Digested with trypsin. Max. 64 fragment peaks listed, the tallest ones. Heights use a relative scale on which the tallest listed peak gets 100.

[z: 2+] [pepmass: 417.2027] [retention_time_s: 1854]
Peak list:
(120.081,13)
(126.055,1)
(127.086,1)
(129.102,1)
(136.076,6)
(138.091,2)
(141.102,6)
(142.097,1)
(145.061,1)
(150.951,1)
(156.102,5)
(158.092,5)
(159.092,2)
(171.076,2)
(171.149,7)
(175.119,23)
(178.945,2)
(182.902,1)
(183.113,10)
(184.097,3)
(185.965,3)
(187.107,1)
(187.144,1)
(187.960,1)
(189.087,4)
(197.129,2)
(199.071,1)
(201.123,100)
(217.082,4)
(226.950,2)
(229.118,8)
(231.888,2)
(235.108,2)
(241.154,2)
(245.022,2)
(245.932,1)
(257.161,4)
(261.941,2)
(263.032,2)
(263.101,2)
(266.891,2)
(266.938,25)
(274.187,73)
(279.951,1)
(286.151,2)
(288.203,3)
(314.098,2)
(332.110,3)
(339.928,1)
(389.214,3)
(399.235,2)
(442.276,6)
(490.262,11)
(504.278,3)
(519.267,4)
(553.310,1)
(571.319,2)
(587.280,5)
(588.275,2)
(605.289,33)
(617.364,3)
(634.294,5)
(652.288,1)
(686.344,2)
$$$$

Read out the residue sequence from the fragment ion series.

The 2+ precursor at m/z 417.2027 corresponds to a neutral mass of 832.391 Da.

With water plus a proton (19.018) as the starting point, the y ladder from the C-terminus reads:
y1 175.119: +156.101 = R
y2 274.187: +99.068 = V
y3 389.214: +115.027 = D
y4 490.262: +101.048 = T
y5 605.289: +115.027 = D
What remains between the final y ion and the whole peptide (MH+)? 228.11 = a gap (could be D + L/I, or E + V, or M + P, in either order)

These singly charged ions give only part of the sequence: <gap 228.11>DTDVR.

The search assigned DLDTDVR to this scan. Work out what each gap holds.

DL accounts for the 228.11 gap (calc. 228.111).
Peptide mass: 832.393 Da (calculated).

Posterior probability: 0.98
Ion assignments: 158.09 y1-NH3; 175.12 y1; 189.09 int(DT-CO); 199.07 int(DT-H2O); 201.12 a2; 217.08 int(DT); 229.12 b2; 257.16 y2-NH3; 274.19 y2; 314.10 int(DTD-H2O); 332.11 int(DTD); 389.21 y3; 490.26 y4; 587.28 y5-H2O; 605.29 y5